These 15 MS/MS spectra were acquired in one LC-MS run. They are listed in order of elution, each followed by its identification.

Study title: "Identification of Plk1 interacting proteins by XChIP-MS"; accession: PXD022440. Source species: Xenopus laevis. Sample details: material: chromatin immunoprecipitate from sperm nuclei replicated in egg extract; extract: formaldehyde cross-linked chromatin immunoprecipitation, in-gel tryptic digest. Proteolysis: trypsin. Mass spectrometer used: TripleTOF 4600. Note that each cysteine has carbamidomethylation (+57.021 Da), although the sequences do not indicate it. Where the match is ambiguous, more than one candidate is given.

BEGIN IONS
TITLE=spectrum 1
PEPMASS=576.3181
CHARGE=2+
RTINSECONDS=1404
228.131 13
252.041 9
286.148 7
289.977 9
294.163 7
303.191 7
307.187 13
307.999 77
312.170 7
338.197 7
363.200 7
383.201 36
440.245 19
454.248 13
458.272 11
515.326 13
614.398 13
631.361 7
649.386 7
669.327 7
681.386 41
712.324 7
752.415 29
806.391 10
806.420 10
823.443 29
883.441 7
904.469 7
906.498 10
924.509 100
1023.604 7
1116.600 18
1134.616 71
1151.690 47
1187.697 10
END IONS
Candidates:
#1 QVTAAQLHQR - fairly confident, 90%
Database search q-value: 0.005 | Protein: Large ribosomal subunit protein uL13m (mrpl13.S, Q5M780) | Organism: Xenopus laevis
Peaks accounted for:
681.386,y5
752.415,y6
823.443,y7
924.509,y8
228.131,b2
286.148,y2-NH3
806.420,y7-NH3
906.498,y8-H2O
454.248,y8-NH3 2+

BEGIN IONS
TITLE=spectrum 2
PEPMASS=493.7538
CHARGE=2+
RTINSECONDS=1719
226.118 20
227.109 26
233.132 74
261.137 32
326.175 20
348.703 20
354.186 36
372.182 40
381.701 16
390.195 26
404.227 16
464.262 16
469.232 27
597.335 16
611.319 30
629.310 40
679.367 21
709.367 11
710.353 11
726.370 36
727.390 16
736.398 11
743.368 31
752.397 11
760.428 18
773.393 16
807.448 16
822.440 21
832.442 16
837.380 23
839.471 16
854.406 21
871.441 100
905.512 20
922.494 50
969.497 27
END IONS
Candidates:
#1 M(ox)LEKPQQP - confident, 99%
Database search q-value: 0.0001 | Protein: Transmembrane protein 14C (tmem14c.L, Q66L20) | Organism: Xenopus laevis
Peaks accounted for:
372.182,y3
469.232,y4
597.335,y5
726.370,y6
839.471,y7
743.368,b6
871.441,b7
226.118,y2-H2O
822.440,y7-NH3
679.367,b6-CH4SO
854.406,b7-NH3
233.132,a2

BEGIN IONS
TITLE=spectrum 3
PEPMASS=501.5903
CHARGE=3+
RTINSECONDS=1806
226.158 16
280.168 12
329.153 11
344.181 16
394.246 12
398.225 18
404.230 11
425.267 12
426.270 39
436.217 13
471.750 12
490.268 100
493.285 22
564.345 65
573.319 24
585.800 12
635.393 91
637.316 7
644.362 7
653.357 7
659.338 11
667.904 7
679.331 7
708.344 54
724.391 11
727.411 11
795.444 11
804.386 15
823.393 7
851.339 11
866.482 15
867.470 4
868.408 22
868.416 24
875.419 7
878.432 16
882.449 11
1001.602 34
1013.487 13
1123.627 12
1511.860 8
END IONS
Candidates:
#1 APKPVAACAM(ox)PVM(ox)K - fairly confident, 90%
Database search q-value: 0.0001
Peaks accounted for:
490.268,y4
637.316,y5
708.344,y6
394.246,b4
564.345,b6
635.393,b7
1013.487,b10
426.270,y4-CH4SO
851.339,y7-NH3
875.419,y8-CH4SO
280.168,b3-NH3
226.158,int. PK

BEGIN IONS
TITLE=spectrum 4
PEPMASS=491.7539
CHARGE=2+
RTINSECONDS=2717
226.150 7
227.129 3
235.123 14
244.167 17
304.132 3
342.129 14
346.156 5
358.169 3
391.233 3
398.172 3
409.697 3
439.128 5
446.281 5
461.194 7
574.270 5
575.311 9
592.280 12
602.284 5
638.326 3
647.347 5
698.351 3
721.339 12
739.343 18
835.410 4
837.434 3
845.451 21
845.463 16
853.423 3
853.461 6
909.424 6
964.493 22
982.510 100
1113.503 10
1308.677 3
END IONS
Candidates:
#1 HPEDIFPK - confident, 98%
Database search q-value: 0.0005
Peaks accounted for:
244.167,y2
391.233,y3
845.451,y7
235.123,b2
592.280,b5
739.343,b6
346.156,b3-H2O
574.270,b5-H2O
721.339,b6-H2O
409.697,b7-H2O 2+
982.510,precursor
602.284,int. PEDIF

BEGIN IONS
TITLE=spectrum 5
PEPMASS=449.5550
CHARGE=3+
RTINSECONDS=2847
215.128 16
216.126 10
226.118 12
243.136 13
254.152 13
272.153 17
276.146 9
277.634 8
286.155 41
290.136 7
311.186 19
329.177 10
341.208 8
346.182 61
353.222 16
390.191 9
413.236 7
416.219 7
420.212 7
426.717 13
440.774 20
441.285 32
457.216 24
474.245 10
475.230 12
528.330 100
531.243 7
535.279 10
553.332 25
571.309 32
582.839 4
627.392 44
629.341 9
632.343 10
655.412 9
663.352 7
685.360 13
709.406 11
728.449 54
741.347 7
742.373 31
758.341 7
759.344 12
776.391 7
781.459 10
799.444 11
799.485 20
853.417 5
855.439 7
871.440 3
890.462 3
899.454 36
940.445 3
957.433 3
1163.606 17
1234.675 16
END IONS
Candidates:
#1 LEFSQGGGPQGGGR - fairly confident, 90%
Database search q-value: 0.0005
Peaks accounted for:
346.182,y4
474.245,y5
571.309,y6
286.155,y6 2+
742.373,y9
957.433,y11
243.136,b2
457.216,y5-NH3
277.634,y6-NH3 2+
940.445,y11-NH3
758.341,b8-H2O
759.344,b8-NH3

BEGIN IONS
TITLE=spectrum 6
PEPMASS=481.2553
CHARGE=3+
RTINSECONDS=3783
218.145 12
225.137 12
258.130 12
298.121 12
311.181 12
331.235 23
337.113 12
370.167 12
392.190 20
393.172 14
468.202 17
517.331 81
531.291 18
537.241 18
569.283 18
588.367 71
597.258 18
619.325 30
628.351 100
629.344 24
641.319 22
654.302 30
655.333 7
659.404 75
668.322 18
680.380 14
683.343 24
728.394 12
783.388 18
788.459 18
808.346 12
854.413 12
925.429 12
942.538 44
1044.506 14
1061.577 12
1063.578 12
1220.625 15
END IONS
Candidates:
#1 SVGHCLEAASVLAK - fairly confident, 90%
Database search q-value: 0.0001
Peaks accounted for:
331.235,y3
517.331,y5
588.367,y6
659.404,y7
788.459,y8
1061.577,y10
531.291,y10 2+
654.302,b6
925.429,b9
619.325,y12-H2O 2+
468.202,int. GHCL

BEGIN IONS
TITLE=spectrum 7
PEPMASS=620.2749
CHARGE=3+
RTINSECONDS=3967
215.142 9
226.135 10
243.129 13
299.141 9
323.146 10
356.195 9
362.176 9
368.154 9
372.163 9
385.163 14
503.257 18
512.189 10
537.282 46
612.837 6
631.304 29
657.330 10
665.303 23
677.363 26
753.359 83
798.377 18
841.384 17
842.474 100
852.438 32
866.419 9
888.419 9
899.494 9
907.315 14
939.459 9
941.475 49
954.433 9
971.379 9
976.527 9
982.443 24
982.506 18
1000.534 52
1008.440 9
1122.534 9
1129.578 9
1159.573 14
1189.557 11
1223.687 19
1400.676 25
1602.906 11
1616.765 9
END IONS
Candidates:
#1 SNNSDLSDSSVSENTFR - fairly confident, 90%
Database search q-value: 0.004
Peaks accounted for:
537.282,y4
753.359,y6
852.438,y7
939.459,y8

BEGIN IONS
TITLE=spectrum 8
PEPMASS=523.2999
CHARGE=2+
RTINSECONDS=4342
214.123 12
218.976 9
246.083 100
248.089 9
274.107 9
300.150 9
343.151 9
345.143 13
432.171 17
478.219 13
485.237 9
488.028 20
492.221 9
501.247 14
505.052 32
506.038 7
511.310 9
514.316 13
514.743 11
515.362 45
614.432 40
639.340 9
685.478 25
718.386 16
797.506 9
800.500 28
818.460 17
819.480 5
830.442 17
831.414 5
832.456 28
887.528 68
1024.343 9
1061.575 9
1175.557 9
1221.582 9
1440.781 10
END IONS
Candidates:
#1 SASDAVGVVLK - fairly confident, 90%
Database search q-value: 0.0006
Peaks accounted for:
515.362,y5
614.432,y6
685.478,y7
800.500,y8
887.528,y9
432.171,b5
274.107,int. ASD
345.143,int. ASDA

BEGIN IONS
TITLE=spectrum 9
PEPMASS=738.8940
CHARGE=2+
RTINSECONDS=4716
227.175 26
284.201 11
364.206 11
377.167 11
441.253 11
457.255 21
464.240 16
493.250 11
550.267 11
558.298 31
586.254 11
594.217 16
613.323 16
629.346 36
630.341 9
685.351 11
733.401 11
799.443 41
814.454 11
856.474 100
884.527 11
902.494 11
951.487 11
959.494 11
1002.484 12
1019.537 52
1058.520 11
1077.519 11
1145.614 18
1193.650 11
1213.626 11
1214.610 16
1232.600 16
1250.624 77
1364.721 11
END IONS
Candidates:
#1 LLGSSYGGIATGPQR - confident, 99%
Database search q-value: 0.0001
Peaks accounted for:
457.255,y4
558.298,y5
629.346,y6
799.443,y8
856.474,y9
1019.537,y10
1250.624,y13
227.175,b2
284.201,b3
1002.484,y10-NH3
1232.600,y13-H2O

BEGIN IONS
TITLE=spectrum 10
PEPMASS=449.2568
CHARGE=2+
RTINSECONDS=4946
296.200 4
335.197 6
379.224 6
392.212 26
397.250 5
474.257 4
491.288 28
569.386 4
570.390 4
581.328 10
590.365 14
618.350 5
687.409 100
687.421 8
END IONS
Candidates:
#1 (pyro)-QVPVVTGSK - fairly confident, 90%
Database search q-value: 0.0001 | Protein: Prohibitin (phb1.L, Q7ZYF7) | Organism: Xenopus laevis
Peaks accounted for:
392.212,y4
491.288,y5
687.409,y7
474.257,y5-NH3
335.197,y7-H2O 2+
296.200,int. VPV

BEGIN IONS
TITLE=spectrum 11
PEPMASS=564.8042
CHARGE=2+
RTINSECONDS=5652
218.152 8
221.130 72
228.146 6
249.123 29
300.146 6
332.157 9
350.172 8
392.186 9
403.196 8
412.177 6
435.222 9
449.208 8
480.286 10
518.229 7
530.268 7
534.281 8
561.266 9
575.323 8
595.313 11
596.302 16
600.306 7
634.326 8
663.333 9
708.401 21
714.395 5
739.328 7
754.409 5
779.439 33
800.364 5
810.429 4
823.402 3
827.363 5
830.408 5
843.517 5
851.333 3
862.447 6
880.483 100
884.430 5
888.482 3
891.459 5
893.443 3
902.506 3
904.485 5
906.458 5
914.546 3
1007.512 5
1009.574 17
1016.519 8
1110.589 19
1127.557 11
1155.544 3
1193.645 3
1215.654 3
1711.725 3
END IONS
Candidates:
#1 TFTALDYVAK - confident, 99%
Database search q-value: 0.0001
Peaks accounted for:
218.152,y2
480.286,y4
595.313,y5
708.401,y6
779.439,y7
880.483,y8
249.123,b2
350.172,b3
332.157,b3-H2O
403.196,b4-H2O
893.443,b8-H2O
221.130,a2
392.186,int. LDY
449.208,int. DYVA

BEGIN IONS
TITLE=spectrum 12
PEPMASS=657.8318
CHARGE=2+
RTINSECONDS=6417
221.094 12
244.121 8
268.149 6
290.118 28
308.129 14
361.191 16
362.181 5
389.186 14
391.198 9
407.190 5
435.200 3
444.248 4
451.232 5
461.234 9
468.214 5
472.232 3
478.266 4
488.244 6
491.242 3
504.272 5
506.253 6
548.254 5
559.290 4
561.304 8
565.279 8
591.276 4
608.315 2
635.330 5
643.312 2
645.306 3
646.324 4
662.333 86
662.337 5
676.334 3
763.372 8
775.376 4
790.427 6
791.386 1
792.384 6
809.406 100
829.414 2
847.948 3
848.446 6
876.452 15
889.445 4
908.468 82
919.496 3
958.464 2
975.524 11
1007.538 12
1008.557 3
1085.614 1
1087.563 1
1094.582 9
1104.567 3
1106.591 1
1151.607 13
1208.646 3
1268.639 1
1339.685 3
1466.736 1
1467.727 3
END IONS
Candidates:
#1 YGSVVFPNFER - confident, 99%
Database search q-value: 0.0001
Peaks accounted for:
451.232,y3
565.279,y4
662.333,y5
809.406,y6
908.468,y7
1007.538,y8
504.272,y8 2+
1094.582,y9
1151.607,y10
221.094,b2
308.129,b3
407.190,b4
506.253,b5
548.254,y4-NH3
645.306,y5-NH3
791.386,y6-H2O
792.384,y6-NH3
290.118,b3-H2O
389.186,b4-H2O
488.244,b5-H2O
635.330,b6-H2O
Further peaks fit a co-eluting peptide: FQDLGAAYEVLSDEEKR/3 at m/z 657.33, with y4 561.304, y5 676.334, y7 876.452, y8 975.524, y9 1104.567, y13 1466.736

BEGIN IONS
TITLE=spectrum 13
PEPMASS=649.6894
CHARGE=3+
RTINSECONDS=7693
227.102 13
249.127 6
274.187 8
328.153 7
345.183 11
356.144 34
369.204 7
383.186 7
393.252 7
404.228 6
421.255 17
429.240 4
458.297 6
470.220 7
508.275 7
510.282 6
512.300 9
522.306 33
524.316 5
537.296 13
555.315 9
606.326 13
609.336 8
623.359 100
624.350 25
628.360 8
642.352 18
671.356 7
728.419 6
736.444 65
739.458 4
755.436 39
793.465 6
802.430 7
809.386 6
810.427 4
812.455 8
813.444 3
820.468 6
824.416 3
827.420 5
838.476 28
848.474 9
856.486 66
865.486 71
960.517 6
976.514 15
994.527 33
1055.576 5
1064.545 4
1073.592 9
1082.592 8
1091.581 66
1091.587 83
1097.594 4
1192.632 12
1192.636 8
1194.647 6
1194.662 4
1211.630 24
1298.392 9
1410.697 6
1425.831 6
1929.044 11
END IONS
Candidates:
#1 KTDPLSLTPEEITTFVR - confident, 99%
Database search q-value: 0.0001 | Protein: Monofunctional C1-tetrahydrofolate synthase, mitochondrial (mthfd1l.L, A0A974CUW0) | Organism: Xenopus laevis
Peaks accounted for:
274.187,y2
421.255,y3
522.306,y4
623.359,y5
736.444,y6
865.486,y7
994.527,y8
1091.581,y9
1192.632,y10
345.183,b3
555.315,b5
642.352,b6
755.436,b7
856.486,b8
1082.592,b10
1211.630,b11
404.228,y3-NH3
606.326,y5-NH3
848.474,y7-NH3
976.514,y8-H2O
537.296,y9-H2O 2+
328.153,b3-NH3
624.350,b6-H2O
838.476,b8-H2O
249.127,int. TF

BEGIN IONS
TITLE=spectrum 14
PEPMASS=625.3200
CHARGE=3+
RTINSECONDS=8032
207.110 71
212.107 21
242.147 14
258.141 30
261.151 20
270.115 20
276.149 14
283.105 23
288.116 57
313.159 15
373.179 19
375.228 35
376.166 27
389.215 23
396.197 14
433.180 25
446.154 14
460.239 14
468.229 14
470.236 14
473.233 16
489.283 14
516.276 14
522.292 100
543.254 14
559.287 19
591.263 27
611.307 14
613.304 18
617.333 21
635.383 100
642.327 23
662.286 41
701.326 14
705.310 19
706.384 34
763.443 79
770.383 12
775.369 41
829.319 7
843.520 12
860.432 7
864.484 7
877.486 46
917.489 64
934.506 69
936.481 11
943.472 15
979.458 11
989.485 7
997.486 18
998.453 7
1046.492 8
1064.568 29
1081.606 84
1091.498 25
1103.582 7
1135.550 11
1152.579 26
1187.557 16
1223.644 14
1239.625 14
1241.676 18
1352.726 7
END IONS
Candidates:
#1 AYSEALSAFGNGALFVEK - fairly confident, 90%
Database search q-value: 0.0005
Peaks accounted for:
375.228,y3
522.292,y4
635.383,y5
763.443,y7
877.486,y8
934.506,y9
1352.726,y13
997.486,b10
917.489,y9-NH3
433.180,b4-H2O
775.369,b8-H2O
979.458,b10-H2O
207.110,a2
376.166,int. FGNG

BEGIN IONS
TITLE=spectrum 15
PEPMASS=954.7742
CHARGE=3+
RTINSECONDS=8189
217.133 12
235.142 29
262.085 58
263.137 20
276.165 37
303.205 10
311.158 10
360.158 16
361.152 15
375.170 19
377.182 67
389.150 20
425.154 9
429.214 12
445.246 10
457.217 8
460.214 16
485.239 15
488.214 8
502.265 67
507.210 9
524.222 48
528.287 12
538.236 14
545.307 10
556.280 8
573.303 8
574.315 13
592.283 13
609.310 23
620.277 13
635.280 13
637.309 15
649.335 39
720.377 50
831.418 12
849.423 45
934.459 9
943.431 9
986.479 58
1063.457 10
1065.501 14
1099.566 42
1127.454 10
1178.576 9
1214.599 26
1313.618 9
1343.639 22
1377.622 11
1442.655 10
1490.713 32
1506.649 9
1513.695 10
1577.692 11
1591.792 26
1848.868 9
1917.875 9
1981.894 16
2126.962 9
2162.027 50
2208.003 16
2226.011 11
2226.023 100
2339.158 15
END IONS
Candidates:
#1 YVNM(ox)IPFDQM(ox)TFEDLHEAFPETR - confident, 99%
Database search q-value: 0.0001 | Protein: ATP synthase subunit d, mitochondrial (atp5pd.S, Q6NTS1) | Organism: Xenopus laevis
Peaks accounted for:
276.165,y2
502.265,y4
649.335,y5
720.377,y6
849.423,y7
986.479,y8
1099.566,y9
1214.599,y10
1343.639,y11
1490.713,y12
1981.894,y16
2226.011,y18
263.137,b2
377.182,b3
524.222,b4
637.309,b5
485.239,y4-NH3
831.418,y7-H2O
1848.868,y15-H2O
1917.875,y16-CH4SO
2208.003,y18-H2O
360.158,b3-NH3
620.277,b5-NH3
1063.457,b17-NH3 2+
235.142,a2
609.310,a5